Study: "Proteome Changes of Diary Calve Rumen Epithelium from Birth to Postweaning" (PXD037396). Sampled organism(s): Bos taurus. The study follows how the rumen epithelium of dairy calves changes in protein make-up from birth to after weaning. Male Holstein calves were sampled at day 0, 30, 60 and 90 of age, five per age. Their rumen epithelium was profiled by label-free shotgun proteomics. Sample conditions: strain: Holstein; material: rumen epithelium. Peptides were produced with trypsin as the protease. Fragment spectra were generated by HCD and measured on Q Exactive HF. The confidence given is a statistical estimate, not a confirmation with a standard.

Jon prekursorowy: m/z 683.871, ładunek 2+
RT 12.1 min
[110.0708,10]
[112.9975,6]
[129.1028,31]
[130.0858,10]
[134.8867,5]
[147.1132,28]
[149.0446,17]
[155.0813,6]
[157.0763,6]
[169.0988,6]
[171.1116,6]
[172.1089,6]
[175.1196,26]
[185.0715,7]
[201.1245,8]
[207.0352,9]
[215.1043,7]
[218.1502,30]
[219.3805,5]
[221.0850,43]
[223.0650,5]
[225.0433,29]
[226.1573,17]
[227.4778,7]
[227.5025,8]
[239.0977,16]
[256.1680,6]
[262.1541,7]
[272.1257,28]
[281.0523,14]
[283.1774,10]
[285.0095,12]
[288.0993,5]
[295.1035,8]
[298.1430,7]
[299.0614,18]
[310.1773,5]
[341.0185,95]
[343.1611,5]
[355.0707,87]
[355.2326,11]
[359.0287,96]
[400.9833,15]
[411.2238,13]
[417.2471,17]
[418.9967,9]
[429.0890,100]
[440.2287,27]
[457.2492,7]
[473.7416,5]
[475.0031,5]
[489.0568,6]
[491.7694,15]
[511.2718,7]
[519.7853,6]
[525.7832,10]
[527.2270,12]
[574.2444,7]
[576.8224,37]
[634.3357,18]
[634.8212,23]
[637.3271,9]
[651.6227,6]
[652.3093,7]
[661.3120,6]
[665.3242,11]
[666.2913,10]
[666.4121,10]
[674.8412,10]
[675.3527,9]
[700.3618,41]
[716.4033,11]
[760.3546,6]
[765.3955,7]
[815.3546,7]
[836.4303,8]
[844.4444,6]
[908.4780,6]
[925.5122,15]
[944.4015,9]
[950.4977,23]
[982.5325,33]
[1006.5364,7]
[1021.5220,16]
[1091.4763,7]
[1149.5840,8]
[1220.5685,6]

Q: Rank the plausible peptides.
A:
1. VDGLGPKPADAQAK 99%

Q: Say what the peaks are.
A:
y1 +K	147.11
y2 +A	218.15
y4 +AQ	417.25
y7 +PAD	700.36
y9 +PK	925.51
y10 +G	982.53
y10^2	491.77
y12^2 +GL	576.82
y13^2 +D	634.34
b2 +VD	215.10
b3 +G	272.13
b10	950.50
b11 +A	1021.52
b11^2	511.27
b12 +Q	1149.58
y1-H2O	129.10
y1-NH3	130.09
y2-NH3	201.12
y9-NH3	908.48
parent-NH3^2	675.35
GPK internal	283.18
DGLG internal	343.16